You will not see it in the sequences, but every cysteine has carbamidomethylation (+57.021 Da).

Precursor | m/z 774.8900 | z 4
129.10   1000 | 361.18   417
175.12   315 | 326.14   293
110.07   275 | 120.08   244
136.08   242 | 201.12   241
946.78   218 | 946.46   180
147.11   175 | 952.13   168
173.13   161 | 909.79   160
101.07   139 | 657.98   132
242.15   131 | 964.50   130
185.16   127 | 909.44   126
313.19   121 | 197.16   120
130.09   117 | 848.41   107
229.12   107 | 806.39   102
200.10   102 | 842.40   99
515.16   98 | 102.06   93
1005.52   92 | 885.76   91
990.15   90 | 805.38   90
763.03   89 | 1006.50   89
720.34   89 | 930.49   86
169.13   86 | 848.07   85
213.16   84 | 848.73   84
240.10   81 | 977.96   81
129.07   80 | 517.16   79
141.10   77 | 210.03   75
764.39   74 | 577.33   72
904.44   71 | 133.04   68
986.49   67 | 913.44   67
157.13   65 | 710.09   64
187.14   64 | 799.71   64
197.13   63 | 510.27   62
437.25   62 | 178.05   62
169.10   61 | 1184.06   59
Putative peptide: KIQALQQQADEAEDRAQGLQRELDGER with an M+1 precursor - 0.25 or KIQALQQ(deam)QADEAEDRAQGLQRELDGER - 0.15 or KIQ(deam)ALQQQADEAEDRAQGLQRELDGER - 0.15 or KIQALQQQ(deam)ADEAEDRAQGLQRELDGER - 0.15
What each peak is, assuming the first:
- imm(Q), 101.07
- imm(E), 102.06
- y1, 175.12
- internal IQA, 313.19
- y3, 361.18
- y17^3, 657.98
- y13^2, 764.39
- y21^3, 805.38
- y22^3, 848.07
- y23^3, 885.76
- y24^3, 909.44
- y16-17^2, 913.44
- y25^3, 952.13
- y17-17^2, 977.96
- y17^2, 986.49

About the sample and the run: Species of origin: Homo sapiens. Conditions of this sample: material: peripheral blood mononuclear cells; treatment: inflammatory stimulation plus dexamethasone; extract: cytoplasmic proteins. The digest was prepared with trypsin. Which fragmentation method? HCD.